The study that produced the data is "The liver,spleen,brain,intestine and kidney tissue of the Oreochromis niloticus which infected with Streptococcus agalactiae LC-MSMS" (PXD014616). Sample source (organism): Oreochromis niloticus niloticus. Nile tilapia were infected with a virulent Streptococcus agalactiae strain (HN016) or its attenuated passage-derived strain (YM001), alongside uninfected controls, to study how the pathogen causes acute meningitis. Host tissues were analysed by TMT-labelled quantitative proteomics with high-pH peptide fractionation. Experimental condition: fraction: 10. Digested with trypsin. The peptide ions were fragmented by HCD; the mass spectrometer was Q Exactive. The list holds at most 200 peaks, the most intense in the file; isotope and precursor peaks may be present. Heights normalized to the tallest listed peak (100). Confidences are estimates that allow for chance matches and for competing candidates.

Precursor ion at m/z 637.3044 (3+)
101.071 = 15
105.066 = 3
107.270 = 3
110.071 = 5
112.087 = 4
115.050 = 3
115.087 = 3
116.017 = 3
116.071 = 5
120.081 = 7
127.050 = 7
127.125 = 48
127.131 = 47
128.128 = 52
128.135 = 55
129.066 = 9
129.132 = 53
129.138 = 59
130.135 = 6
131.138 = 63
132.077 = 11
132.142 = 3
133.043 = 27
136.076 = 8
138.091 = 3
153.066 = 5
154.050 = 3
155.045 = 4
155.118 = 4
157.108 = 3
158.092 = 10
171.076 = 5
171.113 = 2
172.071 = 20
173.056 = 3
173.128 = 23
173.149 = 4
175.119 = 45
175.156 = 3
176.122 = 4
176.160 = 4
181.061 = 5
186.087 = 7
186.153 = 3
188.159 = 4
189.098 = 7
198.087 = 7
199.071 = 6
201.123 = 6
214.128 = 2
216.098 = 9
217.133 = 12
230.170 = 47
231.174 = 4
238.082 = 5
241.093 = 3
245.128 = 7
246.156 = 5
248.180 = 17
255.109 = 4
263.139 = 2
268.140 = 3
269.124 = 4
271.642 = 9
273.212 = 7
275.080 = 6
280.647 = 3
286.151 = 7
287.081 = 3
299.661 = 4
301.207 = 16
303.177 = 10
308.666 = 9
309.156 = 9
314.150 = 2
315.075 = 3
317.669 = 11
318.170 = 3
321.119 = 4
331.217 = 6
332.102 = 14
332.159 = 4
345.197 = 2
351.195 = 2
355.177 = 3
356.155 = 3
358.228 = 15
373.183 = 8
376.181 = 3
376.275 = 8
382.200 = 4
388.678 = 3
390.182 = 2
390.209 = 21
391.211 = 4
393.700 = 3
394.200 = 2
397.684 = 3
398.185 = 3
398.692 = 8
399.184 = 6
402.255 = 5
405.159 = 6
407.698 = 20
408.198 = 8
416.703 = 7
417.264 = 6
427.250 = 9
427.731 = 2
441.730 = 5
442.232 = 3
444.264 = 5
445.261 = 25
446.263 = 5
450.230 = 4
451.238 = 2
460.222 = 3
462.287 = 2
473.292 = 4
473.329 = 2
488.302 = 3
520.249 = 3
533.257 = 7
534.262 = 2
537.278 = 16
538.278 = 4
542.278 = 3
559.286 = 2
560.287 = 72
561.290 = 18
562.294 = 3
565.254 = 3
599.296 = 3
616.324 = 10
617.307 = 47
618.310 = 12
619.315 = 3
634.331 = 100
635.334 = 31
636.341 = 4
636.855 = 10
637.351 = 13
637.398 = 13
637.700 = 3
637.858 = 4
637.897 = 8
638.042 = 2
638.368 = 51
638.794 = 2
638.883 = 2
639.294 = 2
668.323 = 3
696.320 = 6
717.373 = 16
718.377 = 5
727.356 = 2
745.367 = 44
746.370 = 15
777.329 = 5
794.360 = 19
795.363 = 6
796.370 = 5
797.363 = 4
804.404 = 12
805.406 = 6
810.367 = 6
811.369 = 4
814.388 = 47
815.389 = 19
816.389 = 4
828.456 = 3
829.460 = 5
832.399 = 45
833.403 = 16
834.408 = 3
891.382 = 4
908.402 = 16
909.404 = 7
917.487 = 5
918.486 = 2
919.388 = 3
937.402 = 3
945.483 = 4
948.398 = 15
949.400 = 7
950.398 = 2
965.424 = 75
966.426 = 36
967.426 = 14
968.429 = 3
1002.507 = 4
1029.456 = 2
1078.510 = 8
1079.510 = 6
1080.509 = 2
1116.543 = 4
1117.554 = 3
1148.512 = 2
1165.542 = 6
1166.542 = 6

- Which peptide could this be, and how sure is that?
    [+229.1629]-AGSDGQSIGNC[+57.0215]PFSQR (firm, 99%)

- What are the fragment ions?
  101.071 = immonium Q; 112.087 = immonium R-NH3; 120.081 = immonium F; 127.125 = reporter; 127.131 = reporter; 128.128 = reporter; 128.135 = reporter; 129.132 = reporter; 129.138 = reporter; 130.135 = reporter; 131.138 = reporter; 132.142 = reporter iso1; 133.043 = immonium C(cam); 157.108 = y_1-H2O; 158.092 = y_1-NH3; 171.113 = internal-IG; 172.071 = internal-GN; 173.056 = internal-DG; 173.128 = internal-SI-CO; 175.119 = y_1; 176.122 = y_1 iso1; 186.087 = internal-GQ; 198.087 = internal-QS-H2O; 201.123 = internal-SI; 216.098 = internal-QS; 217.133 = internal-PF-CO; 230.170 = cleaved tag; 231.174 = cleaved tag iso1; 245.128 = internal-PF; 273.212 = a_1; 275.080 = internal-NC[+57.0215]; 286.151 = y_2-NH3; 301.207 = b_1; 303.177 = y_2; 308.666 = y_5-H2O(2+); 309.156 = y_5-NH3(2+); 314.150 = internal-PFS-H2O; 317.669 = y_5(2+); 318.170 = y_5(2+) iso1; 332.102 = internal-GNC[+57.0215]; 332.159 = internal-PFS; 358.228 = b_2; 373.183 = y_3-NH3; 388.678 = y_6-H2O(2+); 390.209 = y_3; 391.211 = y_3 iso1; 397.684 = y_6(2+); 398.185 = y_6(2+) iso1; 405.159 = internal-C[+57.0215]PF; 417.264 = a_3; 427.250 = b_3-H2O; 445.261 = b_3; 446.263 = b_3 iso1; 460.222 = internal-PFSQ; 520.249 = y_4-NH3; 537.278 = y_4; 538.278 = y_4 iso1; 542.278 = b_4-H2O; 560.287 = b_4; 561.290 = b_4 iso1; 562.294 = b_4 iso2; 599.296 = b_5-H2O; 616.324 = y_5-H2O; 617.307 = b_5; 618.310 = b_5 iso1; 619.315 = b_5 iso2; 634.331 = y_5; 635.334 = y_5 iso1; 636.341 = y_5 iso2; 717.373 = a_6; 718.377 = a_6 iso1; 727.356 = b_6-H2O; 745.367 = b_6; 746.370 = b_6 iso1; 777.329 = y_6-NH3; 794.360 = y_6; 795.363 = y_6 iso1; 796.370 = y_6 iso2; 804.404 = a_7; 805.406 = a_7 iso1; 814.388 = b_7-H2O; 815.389 = b_7-H2O iso1; 816.389 = b_7-H2O iso2; 832.399 = b_7; 833.403 = b_7 iso1; 834.408 = b_7 iso2; 891.382 = y_7-NH3; 908.402 = y_7; 909.404 = y_7 iso1; 917.487 = a_8; 918.486 = a_8 iso1; 945.483 = b_8; 948.398 = y_8-NH3; 949.400 = y_8-NH3 iso1; 950.398 = y_8-NH3 iso2; 965.424 = y_8; 966.426 = y_8 iso1; 967.426 = y_8 iso2; 968.429 = y_8 iso3; 1002.507 = b_9; 1078.510 = y_9; 1079.510 = y_9 iso1; 1080.509 = y_9 iso2; 1116.543 = b_10; 1117.554 = b_10 iso1; 1148.512 = y_10-NH3; 1165.542 = y_10; 1166.542 = y_10 iso1

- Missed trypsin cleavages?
  No missed cleavages.

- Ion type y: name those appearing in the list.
  y1, y2, y3, y4, y5, y6, y7, y8, y9 and y10.